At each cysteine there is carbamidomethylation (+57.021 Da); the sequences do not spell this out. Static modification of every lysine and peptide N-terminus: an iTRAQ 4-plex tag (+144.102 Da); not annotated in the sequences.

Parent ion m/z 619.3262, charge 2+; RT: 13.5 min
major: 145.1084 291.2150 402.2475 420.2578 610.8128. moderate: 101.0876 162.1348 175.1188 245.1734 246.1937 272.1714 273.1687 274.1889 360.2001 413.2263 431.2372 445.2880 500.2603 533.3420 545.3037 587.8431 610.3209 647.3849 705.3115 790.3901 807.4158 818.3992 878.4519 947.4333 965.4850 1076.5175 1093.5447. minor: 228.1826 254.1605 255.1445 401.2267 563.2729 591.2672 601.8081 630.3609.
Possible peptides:
1. QSACNLEK (prob. 99%)
Molecular formula: C45[13C]6H88N14[15N]2O17S
Explained intensity: 78%
Bonds covered: 7 of 7
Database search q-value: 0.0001
Protein match: Myosin-9 (MYH9, P35579)
Stretches of unproven order: none
Interpreted peaks: 291.2150 y1, 420.2578 y2, 533.3420 y3, 647.3849 y4, 807.4158 y5, 878.4519 y6, 965.4850 y7, 273.1687 b1, 360.2001 b2, 431.2372 b3, 591.2672 b4, 705.3115 b5, 818.3992 b6, 947.4333 b7, 274.1889 y1-NH3, 402.2475 y2-H2O, 630.3609 y4-NH3, 790.3901 y5-NH3, 413.2263 b3-H2O, 245.1734 a1, 563.2729 a4, 610.3209 precursor-H2O++, 610.8128 precursor-NH3++, 145.1084 cleaved tag

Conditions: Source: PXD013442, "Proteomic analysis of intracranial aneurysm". The sample analysed here came from Homo sapiens. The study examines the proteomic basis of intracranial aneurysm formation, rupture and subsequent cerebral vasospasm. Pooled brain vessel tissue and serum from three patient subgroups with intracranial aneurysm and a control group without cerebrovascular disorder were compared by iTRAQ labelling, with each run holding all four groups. Conditions of this sample: material: brain vessel tissue; groups in itraq mix: control and three intracranial aneurysm subgroups (pooled). Proteolysis was carried out with trypsin. Mass spectrometer: LTQ Orbitrap. Fragmentation method: HCD.